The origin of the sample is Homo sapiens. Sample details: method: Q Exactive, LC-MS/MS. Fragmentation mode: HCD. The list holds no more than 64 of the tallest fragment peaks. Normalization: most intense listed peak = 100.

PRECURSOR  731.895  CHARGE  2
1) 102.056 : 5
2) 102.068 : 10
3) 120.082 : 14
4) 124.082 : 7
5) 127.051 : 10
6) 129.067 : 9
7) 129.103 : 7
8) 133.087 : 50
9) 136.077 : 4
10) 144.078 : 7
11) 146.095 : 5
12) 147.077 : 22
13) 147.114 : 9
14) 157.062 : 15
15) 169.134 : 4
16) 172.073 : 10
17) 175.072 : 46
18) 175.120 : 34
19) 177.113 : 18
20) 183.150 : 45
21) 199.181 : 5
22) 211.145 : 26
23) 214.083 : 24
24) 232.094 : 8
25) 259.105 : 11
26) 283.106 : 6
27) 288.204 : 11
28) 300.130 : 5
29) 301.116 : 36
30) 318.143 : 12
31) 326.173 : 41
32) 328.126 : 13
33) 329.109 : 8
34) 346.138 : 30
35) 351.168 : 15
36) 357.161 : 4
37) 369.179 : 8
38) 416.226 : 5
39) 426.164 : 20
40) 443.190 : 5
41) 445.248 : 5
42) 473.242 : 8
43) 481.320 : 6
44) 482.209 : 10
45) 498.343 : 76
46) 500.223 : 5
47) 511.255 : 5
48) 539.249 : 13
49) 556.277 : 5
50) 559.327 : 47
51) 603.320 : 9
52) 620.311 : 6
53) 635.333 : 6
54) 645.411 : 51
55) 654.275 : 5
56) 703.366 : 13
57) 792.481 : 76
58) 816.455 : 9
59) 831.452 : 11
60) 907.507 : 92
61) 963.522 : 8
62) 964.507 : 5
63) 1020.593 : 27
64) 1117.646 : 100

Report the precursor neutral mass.
First m/z − 1.00728, then × 2: 1461.775 Da.

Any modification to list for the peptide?
No.

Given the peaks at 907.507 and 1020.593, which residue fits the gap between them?
Gap 113.086: leucine or isoleucine (L/I), residue mass 113.084.

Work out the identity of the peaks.
175.120 y1 | 288.204 y2 | 498.343 y4 | 645.411 y5 | 792.481 y6 | 907.507 y7 | 1020.593 y8 | 1117.646 y9 | 559.327 y9^2 | 175.072 b2 | 232.094 b3 | 346.138 b4 | 443.190 b5 | 556.277 b6 | 481.320 y4-NH3 | 445.248 y7-H2O^2 | 157.062 b2-H2O | 214.083 b3-H2O | 328.126 b4-H2O | 329.109 b4-NH3 | 426.164 b5-NH3 | 539.249 b6-NH3 | 654.275 b7-NH3 | 147.077 a2 | 318.143 a4 | 144.078 int GN-CO | 172.073 int GN | 183.150 int PL-CO | 211.145 int PL | 259.105 int SGN | 326.173 int PLD | 473.242 int PLDF | 620.311 int PLDFF | 120.082 imm F

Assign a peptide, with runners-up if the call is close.
SSGNPLDFFPILR [almost certain]

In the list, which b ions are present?
b2, b3, b4, b5 and b6.

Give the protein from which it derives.
Cytochrome P450 1A2 (CYP1A2, P05177), residues 231 to 243.

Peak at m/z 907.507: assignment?
The ion y7 accounts for m/z 907.507: the last 7 residues (DFFPILR), charge 1+.